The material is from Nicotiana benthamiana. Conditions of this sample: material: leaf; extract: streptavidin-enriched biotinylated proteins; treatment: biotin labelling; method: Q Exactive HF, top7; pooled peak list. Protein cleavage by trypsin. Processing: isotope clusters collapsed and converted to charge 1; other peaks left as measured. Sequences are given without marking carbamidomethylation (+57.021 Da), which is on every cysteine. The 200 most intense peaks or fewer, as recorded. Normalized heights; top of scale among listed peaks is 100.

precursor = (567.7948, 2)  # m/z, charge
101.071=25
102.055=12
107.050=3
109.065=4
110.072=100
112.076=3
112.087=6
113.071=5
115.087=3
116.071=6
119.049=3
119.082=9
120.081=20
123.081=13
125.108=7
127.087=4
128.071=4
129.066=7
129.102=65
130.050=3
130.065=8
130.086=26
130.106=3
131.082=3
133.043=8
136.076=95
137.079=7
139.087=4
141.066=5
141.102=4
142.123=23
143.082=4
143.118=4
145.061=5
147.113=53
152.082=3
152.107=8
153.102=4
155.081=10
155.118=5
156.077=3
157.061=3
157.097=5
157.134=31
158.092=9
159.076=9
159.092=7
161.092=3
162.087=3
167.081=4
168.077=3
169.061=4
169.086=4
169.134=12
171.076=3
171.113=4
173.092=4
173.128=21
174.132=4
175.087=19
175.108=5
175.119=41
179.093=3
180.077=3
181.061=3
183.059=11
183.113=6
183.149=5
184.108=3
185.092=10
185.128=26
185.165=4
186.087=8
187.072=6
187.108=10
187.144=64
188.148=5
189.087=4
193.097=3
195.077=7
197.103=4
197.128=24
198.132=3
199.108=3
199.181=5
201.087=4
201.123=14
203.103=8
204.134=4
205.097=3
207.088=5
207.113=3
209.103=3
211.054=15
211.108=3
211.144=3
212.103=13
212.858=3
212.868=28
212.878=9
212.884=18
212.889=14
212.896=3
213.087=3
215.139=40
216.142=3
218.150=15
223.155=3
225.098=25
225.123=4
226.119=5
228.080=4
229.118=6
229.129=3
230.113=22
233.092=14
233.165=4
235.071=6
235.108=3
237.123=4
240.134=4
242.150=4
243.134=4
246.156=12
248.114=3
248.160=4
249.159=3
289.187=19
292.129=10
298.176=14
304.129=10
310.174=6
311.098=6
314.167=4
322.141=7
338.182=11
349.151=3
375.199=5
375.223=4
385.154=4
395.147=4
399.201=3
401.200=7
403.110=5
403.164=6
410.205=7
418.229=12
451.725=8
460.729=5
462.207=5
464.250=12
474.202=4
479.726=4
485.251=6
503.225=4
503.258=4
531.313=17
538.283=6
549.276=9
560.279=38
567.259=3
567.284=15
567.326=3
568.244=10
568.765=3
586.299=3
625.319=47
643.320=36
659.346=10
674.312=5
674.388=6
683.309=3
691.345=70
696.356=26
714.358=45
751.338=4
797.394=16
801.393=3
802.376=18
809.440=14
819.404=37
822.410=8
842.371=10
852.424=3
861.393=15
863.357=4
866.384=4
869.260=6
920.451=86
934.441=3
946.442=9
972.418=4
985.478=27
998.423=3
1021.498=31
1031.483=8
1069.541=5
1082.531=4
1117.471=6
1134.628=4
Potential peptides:
1. LTTQCLEAAK	99%
Chemical formula: C47H83N13O17S | Theoretical neutral mass: 1133.5751 Da | Explained intensity: 32% | Bonds covered: 9 of 9 | Neutral mass: 1133.575 Da | Stretches of unproven order: none
Peak identities: 101.071 immonium Q | 102.055 immonium E | 129.102 y1-H2O | 130.086 y1-NH3 | 133.043 immonium C(cam) | 147.113 y1 | 187.144 a2 | 188.148 a2 isotope | 197.128 b2-H2O | 198.132 b2-H2O isotope | 201.123 y2-NH3 | 215.139 b2 | 216.142 b2 isotope | 218.150 y2 | 289.187 y3 | 298.176 b3-H2O | 385.154 int. CLE-H2O | 401.200 y4-NH3 | 403.164 int. CLE | 410.205 y7++ | 418.229 y4 | 451.725 y8-H2O++ | 460.729 y8++ | 474.202 int. CLEA | 503.225 int. TQCL | 531.313 y5 | 674.312 y6-NH3 | 691.345 y6 | 801.393 y7-H2O | 802.376 y7-NH3 | 819.404 y7 | 920.451 y8 | 1021.498 y9